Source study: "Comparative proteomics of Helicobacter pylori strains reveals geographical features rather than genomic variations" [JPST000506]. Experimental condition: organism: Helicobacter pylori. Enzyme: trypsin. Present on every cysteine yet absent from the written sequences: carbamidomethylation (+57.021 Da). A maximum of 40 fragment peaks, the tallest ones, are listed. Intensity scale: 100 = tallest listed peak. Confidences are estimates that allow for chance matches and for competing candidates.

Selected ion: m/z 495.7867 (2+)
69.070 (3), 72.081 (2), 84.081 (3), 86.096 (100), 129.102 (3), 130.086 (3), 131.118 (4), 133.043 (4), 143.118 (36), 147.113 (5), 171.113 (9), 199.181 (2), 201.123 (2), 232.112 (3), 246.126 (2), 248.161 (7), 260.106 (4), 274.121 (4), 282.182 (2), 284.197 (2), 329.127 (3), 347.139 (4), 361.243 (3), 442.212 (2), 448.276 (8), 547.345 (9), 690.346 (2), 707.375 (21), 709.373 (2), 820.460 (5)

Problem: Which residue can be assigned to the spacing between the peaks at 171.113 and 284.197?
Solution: The step is 113.084; leucine or isoleucine (L/I) has residue mass 113.084 and matches it.

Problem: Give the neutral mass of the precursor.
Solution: Result 989.559 Da; calc: (m/z − 1.00728) × 2.

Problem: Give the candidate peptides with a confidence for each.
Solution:
1) GLICVSLTK (confident)

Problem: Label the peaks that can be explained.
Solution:
147.113	y1
248.161	y2
361.243	y3
448.276	y4
547.345	y5
707.375	y6
820.460	y7
171.113	b2
284.197	b3
129.102	y1-H2O
130.086	y1-NH3
690.346	y6-NH3
143.118	a2
201.123	internal SL
232.112	internal CV-CO
246.126	internal IC-CO
260.106	internal CV
274.121	internal IC
329.127	internal CVS-H2O
347.139	internal CVS
72.081	immonium V
84.081	immonium K-NH3
86.096	immonium L/I
133.043	immonium C(cam)

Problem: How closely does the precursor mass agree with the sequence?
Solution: Computed m/z 495.7863, giving +0.9 ppm error.

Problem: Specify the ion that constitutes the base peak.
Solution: m/z 86.096, ion immonium L/I, the immonium ion of leucine or isoleucine.

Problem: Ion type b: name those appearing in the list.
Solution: b2 and b3.

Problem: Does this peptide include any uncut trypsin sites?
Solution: No site was missed.